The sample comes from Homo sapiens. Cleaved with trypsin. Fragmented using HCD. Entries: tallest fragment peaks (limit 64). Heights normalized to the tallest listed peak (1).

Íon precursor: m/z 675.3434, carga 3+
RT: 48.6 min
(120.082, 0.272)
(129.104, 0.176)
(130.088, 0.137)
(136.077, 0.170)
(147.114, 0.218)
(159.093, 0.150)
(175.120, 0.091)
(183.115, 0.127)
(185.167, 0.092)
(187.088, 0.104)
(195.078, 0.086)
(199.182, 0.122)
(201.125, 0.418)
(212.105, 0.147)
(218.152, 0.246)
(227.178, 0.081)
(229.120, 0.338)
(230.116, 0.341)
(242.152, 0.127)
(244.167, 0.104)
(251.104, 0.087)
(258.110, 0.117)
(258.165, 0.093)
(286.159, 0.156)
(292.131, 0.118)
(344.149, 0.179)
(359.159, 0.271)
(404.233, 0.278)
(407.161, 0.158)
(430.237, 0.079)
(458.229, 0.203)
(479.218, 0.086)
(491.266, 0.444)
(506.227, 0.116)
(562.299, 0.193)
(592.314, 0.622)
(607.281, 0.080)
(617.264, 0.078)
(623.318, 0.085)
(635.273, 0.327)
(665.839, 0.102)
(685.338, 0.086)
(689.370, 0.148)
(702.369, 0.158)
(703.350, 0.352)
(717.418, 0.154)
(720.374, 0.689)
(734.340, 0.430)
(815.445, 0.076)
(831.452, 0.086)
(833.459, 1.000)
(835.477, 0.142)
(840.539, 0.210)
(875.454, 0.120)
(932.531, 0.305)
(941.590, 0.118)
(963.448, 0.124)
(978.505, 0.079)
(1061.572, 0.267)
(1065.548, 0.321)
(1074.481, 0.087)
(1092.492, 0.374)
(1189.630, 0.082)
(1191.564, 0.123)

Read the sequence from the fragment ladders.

The neutral mass of the precursor (m/z 675.3434, 3+) is 2023.008 Da.

Beginning at water plus a proton (19.018), read the y ions from the C-terminus:
y1 147.114: +128.096 = K
y2 218.152: +71.038 = A
y3 404.233: +186.081 = W
y4 491.266: +87.033 = S
y5 592.314: +101.048 = T
y6 720.374: +128.060 = Q
y7 833.459: +113.085 = L/I
y8 932.531: +99.072 = V
y9 1061.572: +129.041 = E
y10 1189.630: +128.058 = Q
Remainder from the last y ion to MH+: 834.39 = a stretch of undetermined residues

From a start of one proton (1.007), the b ions read from the N-terminal end:
b2 229.120: +228.113 = maybe D + L/I, or E + V, or M + P; order not shown
b3 344.149: +115.029 = D
b5 635.273: +291.124 = maybe Q + Y; order not shown
b6 734.340: +99.067 = V
b8 963.448: +229.108 = maybe Q + T; order not shown
b9 1092.492: +129.044 = E
b10 1191.564: +99.072 = V

Given the precursor mass, the b ion at 734.340 and the y ion at 1189.630 break bonds that are 101.05 apart: T

These singly charged ions give only part of the sequence: [gap 228.113]D[gap 291.124]VTQEVLQTSWAK. Leu and Ile weigh the same, so both are written L.

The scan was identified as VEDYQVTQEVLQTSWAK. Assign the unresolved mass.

VE accounts for the 228.113 gap (calc. 228.111).
YQ accounts for the 291.124 gap (calc. 291.122).
Whole peptide: calculated 2022.990 Da, measured 2023.008.

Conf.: almost certain
Matched peaks:
y7+: 833.459
y6+: 720.374
y5+: 592.314
y4+: 491.266
b6+: 734.340
a2+: 201.125
b9+: 1092.492
y6-NH3+: 703.350
internal TQ: 230.116
b2+: 229.120
b5+: 635.273
y8+: 932.531
y3+: 404.233
internal TQE: 359.159
y9+: 1061.572
y2+: 218.152
y1+: 147.114
internal VTQE: 458.229
b3+: 344.149
y1-H2O+: 129.104
imm(Y): 136.077
internal DYQ: 407.161
y6-H2O+: 702.369
imm(W): 159.093
internal TQ-H2O: 212.105
y1-NH3+: 130.088
internal LQ: 242.152
b8+: 963.448
b10+: 1191.564
internal YQ: 292.131
internal QE: 258.110
internal DYQV: 506.227
b9-H2O+: 1074.481
y10+: 1189.630
a5+: 607.281
b5-H2O+: 617.264
y7-H2O+: 815.445